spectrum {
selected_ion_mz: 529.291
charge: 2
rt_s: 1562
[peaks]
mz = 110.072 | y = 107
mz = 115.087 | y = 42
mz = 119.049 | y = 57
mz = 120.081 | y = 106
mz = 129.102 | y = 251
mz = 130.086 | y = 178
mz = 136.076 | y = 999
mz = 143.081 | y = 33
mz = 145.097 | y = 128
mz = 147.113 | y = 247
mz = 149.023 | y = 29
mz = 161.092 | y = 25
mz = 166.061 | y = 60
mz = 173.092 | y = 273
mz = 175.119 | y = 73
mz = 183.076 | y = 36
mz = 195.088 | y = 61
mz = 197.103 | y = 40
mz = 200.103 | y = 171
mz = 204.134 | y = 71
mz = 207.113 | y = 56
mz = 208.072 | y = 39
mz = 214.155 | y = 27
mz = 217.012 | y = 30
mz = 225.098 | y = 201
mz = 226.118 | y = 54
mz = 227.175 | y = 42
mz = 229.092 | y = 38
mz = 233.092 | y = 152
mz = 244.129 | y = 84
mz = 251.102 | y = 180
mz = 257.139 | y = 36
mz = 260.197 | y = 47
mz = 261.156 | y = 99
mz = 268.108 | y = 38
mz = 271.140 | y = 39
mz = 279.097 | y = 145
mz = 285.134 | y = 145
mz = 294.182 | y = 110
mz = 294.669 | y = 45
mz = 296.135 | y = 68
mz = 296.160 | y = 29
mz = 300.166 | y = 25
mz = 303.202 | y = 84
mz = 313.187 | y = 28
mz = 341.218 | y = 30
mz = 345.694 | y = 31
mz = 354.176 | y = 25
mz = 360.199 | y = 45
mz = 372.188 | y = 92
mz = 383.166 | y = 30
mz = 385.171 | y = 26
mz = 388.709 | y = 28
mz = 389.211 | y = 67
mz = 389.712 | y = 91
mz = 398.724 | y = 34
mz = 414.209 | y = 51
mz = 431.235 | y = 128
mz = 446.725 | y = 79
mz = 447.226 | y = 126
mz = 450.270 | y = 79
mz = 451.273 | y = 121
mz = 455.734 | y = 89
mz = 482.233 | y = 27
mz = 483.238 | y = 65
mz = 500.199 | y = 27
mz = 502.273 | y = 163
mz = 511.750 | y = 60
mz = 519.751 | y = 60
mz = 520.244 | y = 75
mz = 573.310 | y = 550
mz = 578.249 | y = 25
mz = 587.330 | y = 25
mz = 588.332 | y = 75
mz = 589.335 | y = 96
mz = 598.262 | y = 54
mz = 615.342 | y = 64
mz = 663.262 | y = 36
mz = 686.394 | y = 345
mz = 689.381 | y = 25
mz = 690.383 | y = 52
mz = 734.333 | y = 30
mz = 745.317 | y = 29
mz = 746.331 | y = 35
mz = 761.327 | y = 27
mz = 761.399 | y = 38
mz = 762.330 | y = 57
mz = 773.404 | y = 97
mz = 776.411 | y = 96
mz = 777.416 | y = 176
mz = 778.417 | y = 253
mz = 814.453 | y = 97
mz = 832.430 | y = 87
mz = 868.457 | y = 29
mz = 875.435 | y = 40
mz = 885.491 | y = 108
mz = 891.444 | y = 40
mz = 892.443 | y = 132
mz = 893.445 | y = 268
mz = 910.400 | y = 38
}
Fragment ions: 573.310 is y6 | 686.394 is y7 | 173.092 is b2 | 502.273 is y5 | 145.097 is a2 | 431.235 is y4 | 885.491 is y9 | 814.453 is y8 | 372.188 is b4 | 244.129 is b3 | 175.119 is y1 | 226.118 is b3-H2O | 414.209 is y4-NH3 | 360.199 is y3 | 271.140 is internal-AAQ | 868.457 is y9-NH3 | 313.187 is internal-AQI | 354.176 is b4-H2O
Sequence: TAAQIAAAANR [firm, 99%]
Modifications: none
Theoretical neutral mass: 1056.5676 Da
Bond coverage: 8 of 10
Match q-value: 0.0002
From protein: Sister chromatid cohesion complex Cohesin, subunit RAD21/SCC1 (A0A0F7SMQ4)
Protein positions: 334-344
Protein's organism: Phaffia rhodozyma
Measured neutral mass: 1056.567 Da

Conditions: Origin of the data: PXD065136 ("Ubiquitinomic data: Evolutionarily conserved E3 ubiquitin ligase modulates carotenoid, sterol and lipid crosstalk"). Species of origin: Phaffia rhodozyma. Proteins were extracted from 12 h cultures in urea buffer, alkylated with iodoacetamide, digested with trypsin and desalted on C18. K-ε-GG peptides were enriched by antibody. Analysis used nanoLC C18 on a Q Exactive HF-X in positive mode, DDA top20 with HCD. The sample: strain: CBS 6938; material: cells; time: 12 h culture; extract: K-ε-GG ubiquitin remnant peptide enrichment. The protease used was trypsin. The peptide ions were fragmented by HCD; the mass spectrometer was Q Exactive HF-X.